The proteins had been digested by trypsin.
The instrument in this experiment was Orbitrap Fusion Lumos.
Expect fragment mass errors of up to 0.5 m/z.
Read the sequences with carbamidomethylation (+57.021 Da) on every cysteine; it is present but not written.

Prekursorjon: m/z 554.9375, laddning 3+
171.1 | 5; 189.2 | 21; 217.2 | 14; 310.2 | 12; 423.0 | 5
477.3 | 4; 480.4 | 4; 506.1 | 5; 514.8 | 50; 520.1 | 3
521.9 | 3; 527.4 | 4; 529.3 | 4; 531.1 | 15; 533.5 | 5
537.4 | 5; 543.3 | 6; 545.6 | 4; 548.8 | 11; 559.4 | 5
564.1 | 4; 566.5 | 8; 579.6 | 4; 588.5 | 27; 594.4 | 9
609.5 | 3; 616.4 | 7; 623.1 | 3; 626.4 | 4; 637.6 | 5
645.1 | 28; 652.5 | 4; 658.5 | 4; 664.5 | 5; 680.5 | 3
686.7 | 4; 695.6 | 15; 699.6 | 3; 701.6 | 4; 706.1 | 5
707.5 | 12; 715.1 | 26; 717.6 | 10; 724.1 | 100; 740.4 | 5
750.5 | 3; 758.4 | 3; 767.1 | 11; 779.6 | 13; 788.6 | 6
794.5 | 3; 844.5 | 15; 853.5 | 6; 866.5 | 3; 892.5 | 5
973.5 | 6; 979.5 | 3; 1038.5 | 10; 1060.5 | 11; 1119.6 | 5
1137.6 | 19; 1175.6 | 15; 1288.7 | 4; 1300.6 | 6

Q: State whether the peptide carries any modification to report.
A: None to report.

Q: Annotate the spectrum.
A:
y2 +YK	310.2
y4 +AV	480.4
y5 +N	594.4
y6 +I	707.5
y7 +H	844.5
y7(2+)	423.0
y8 +E	973.5
y9 +S	1060.5
y9(2+)	531.1
y10 +D	1175.6
y10(2+)	588.5
y11 +L	1288.7
y11(2+)	645.1
y12(2+) +T	695.6
y13(2+) +G	724.1
y14(2+) +E	788.6
b2 +SE	217.2
y13-H2O(2+)	715.1
y14-H2O(2+)	779.6
a2	189.2

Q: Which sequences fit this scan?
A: SEGTLDSEHINAVYK, near certain, 99%